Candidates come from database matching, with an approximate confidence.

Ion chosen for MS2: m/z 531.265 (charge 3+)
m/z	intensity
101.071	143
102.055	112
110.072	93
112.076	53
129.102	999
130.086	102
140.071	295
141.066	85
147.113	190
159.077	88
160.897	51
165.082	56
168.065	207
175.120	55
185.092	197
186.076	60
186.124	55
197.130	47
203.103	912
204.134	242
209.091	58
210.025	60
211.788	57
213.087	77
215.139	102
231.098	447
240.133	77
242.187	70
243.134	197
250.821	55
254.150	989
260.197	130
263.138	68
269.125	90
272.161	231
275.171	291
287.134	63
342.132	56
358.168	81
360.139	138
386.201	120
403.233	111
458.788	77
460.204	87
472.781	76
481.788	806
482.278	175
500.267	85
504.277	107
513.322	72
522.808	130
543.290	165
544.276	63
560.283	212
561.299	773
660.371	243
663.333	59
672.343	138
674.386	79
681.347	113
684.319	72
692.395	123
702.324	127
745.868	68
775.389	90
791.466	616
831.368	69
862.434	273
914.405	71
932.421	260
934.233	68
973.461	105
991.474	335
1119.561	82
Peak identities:
mz,ion
101.071,immonium Q
102.055,immonium E
129.102,y_1-H2O
130.086,y_1-NH3
141.066,GT-H2O internal
147.113,y_1
159.077,GT internal
186.124,y_2-H2O
203.103,a_2
204.134,y_2
213.087,b_2-H2O
215.139,EL-CO internal
231.098,b_2
242.187,LK internal
243.134,EL internal
269.125,GTQ-H2O internal
275.171,y_3
287.134,GTQ internal
342.132,b_3-H2O
360.139,b_3
386.201,y_4-NH3
403.233,y_4
460.204,KESD internal
500.267,EELK internal
504.277,y_5
543.290,y_6-H2O
544.276,y_6-NH3
560.283,y_11 2+
561.299,y_6
660.371,y_7
672.343,y_13-H2O 2+
681.347,y_13 2+
745.868,y_14 2+
775.389,y_8
862.434,y_9
914.405,b_8-H2O
932.421,b_8
973.461,y_10-H2O
991.474,y_10
1119.561,y_11
Best hit: TEELKESDVGTQAGK
Chance of being right: 99%
Other candidates: none
Modifications: none | Calculated mass: 1590.7737 Da | Intensity explained: 59% | Cleavages seen: 14 of 14 | Order not fixed by the main ion series: none

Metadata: Protease: trypsin. Run on Q Exactive, fragmented with HCD.